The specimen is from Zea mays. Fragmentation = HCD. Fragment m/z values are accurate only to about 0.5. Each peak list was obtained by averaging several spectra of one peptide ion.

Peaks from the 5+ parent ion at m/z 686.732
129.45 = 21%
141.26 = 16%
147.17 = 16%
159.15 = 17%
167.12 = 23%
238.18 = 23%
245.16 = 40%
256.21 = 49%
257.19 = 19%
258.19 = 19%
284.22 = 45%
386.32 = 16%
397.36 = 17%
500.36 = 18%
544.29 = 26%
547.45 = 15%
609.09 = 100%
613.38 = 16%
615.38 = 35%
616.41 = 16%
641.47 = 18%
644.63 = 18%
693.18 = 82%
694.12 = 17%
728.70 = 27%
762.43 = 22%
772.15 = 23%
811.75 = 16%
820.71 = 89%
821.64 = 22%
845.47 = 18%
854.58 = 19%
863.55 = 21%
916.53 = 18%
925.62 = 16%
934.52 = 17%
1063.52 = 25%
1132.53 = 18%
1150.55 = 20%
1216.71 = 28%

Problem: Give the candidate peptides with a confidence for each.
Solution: DQYHAFTAESPM[Oxidation]PWLPSAPAPGHAHTLVEQK (85%); alternatively DQYHAFTAESPMPW[Oxidation]LPSAPAPGHAHTLVEQK (15%)
The doubt is over which residue is modified.

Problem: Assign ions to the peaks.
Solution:
mz,ion
147.17,y1
159.15,imm W
258.19,y2-NH3
386.32,y3-H2O
544.29,b4
547.45,y16+++
609.09,y11++
615.38,b5
616.41,y5
644.63,y12++
693.18,y13++
728.70,y14++ or y20+++
762.43,b6
772.15,y15++
811.75,y16-H2O++
820.71,y16++
845.47,b7-H2O
854.58,y7
863.55,b7
916.53,b8-H2O
925.62,y8
934.52,b8
1063.52,b9
1132.53,b10-H2O
1150.55,b10
1216.71,y11

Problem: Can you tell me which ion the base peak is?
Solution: m/z: 609.09 | Ion: y11++ | Description: the last 11 residues (PGHAHTLVEQK), charge 2+